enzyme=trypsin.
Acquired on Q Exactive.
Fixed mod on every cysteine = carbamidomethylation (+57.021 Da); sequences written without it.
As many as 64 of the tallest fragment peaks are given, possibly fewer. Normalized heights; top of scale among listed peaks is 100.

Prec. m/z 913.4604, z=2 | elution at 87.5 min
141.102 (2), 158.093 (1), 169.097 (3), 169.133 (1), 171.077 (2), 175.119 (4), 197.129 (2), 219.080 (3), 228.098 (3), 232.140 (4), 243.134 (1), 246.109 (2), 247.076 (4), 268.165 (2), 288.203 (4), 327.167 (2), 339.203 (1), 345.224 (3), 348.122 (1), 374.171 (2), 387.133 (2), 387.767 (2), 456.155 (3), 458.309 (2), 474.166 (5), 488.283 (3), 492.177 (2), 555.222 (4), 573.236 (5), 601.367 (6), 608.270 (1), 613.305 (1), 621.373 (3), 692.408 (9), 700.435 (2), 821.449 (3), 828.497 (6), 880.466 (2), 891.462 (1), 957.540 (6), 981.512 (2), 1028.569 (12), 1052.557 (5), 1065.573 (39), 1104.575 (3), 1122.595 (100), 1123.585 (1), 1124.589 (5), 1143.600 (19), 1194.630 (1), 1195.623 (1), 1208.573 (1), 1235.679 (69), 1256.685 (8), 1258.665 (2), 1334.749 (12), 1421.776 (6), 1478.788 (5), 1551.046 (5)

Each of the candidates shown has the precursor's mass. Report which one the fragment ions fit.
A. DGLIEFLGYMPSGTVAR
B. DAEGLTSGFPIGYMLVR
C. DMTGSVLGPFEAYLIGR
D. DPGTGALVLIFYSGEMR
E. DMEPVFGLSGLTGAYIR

Candidate C.

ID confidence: 0.99
Fragment matches: 158.09: y1-NH3; 175.12: y1; 219.08: a2; 228.10: internal-TGS-H2O; 232.14: y2; 246.11: internal-TGS; 247.08: b2; 268.17: internal-LGP; 345.22: y3; 348.12: b3; 374.17: internal-PFE; 387.13: b4-H2O; 458.31: y4; 474.17: b5-H2O; 492.18: b5; 573.24: b6-H2O; 608.27: internal-PFEAY; 621.37: y5; 692.41: y6; 821.45: y7; 1065.57: y9; 1104.58: y10-H2O; 1122.60: y10; 1235.68: y11; 1334.75: y12; 1421.78: y13; 1478.79: y14